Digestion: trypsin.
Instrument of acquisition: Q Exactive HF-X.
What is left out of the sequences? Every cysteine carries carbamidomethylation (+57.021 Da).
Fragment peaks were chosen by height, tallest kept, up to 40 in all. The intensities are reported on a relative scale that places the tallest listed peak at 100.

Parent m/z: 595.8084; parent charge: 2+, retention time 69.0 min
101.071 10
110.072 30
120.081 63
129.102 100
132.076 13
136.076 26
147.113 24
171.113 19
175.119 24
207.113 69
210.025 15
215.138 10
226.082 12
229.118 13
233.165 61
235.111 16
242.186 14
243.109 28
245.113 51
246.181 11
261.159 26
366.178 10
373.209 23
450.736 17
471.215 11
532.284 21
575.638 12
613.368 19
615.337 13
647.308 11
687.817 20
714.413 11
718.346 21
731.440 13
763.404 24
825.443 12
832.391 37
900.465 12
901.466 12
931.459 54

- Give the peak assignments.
  y_2+ 245.113
y_3+ 373.209
y_5+ 615.337
y_6+ 714.413
b_2+ 235.111
y_7-NH3+ 825.443
a_2+ 207.113
Q immonium 101.071
F immonium 120.081

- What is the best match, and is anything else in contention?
  SFNQVEIKPE
Confidence: near certain

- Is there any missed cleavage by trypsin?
  Zero missed sites.

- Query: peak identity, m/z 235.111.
  Ion: b_2+. m/z: 235.111. Corresponds to the first 2 residues (SF), charge 1+.